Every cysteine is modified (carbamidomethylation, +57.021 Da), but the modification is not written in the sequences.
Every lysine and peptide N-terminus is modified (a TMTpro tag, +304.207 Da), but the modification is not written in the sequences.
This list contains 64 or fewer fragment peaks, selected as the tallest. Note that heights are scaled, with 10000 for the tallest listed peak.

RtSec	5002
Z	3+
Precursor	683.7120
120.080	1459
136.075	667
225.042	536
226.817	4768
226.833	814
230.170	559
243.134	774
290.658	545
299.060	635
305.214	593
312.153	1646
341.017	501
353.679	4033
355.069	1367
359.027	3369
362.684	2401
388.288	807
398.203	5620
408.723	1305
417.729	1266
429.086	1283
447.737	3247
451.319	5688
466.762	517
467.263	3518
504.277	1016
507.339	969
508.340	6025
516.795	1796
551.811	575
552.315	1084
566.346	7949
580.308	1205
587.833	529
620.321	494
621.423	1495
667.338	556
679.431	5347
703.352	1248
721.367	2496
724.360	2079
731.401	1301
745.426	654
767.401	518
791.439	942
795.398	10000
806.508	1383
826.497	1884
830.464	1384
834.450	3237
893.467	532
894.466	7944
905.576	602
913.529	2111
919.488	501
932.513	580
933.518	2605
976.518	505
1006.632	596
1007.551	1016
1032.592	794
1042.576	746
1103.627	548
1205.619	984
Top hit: GM(+15.99)ASGAVIESFLDK (99%)
Modified residues: oxidation on M2
Elemental formula: C78[13C]14H151N17[15N]4O28S
Monoisotopic mass: 2048.1109 Da
Precursor mass error: +1.6 ppm
Intensity explained: 44%
Bond coverage: 11 of 13
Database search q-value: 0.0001
Peaks accounted for:
120.080 imm F
243.134 internal IE
305.214 whole tag
451.319 y1
552.315 a3
566.346 y2
580.308 b3
667.338 b4
679.431 y3
724.360 b5
731.401 b6-CH4SO
767.401 a6
795.398 b6
826.497 y4
830.464 b7-CH4SO
894.466 b7
913.529 y5
1007.551 b8
1042.576 y6
1205.619 b10-H2O
Likely interfering peptide: EGETLVVAAATGPVGATVGQIGK, 4+, precursor 684.15. Ions: y2 508.340, b3 620.321, y3 621.423, b4 721.367, y5 806.508, b5 834.450, y6 905.576, b6 933.518, b7 1032.592, b8 1103.627

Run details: The digesting enzyme was trypsin. Measurements were performed with Orbitrap Fusion Lumos as the instrument.